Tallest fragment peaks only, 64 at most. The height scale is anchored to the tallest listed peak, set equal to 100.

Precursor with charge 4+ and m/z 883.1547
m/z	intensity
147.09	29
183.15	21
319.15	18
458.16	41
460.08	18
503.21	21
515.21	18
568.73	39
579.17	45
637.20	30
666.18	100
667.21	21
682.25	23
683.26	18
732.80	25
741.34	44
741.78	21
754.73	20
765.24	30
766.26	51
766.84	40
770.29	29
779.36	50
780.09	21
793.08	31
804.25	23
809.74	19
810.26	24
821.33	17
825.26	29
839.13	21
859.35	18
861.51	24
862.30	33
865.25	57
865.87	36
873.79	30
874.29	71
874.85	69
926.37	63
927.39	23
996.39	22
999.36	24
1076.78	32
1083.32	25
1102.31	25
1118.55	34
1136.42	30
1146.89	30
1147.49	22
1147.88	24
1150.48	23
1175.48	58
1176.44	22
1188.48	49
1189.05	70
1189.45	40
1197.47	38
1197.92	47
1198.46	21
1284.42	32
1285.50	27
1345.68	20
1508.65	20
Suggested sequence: HAQFVVSQVESYDEAKDDDETPIFLSPC[+57.0215]M[+15.9949]R
Conf.: 0.90
Alternatives: none in contention
Modifications: carbamidomethylation on C28 and oxidation on M29
Elemental formula: C152H229N39O54S2
Error: +2.4 ppm
Matched intensity: 31%
Bonds covered: 10 of 29
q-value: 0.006
Source protein: DNA (cytosine-5)-methyltransferase 1 (Dnmt1, P13864)
Protein positions: 559-588
Peak assignments:
  319.15 b3-H2O
  568.73 y9 2+
  579.17 y4
  666.18 y5
  667.21 y5 isotope
  682.25 b6
  741.78 y12 2+
  765.24 b20 3+
  779.36 y6
  810.26 b14 2+
  926.37 y7
  927.39 y7 isotope
  996.39 b9
  1136.42 y9
  1146.89 b20 2+
  1150.48 y19-H2O 2+
  1188.48 b21-H2O 2+
  1197.92 b21 2+

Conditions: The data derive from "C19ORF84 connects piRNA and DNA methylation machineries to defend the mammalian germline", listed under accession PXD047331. Material from Mus musculus was analysed. The protease here was trypsin. The fragmentation method was HCD, and the measurements were made on Orbitrap Fusion Lumos. Fragment masses are of low resolution, good to about 0.5 m/z.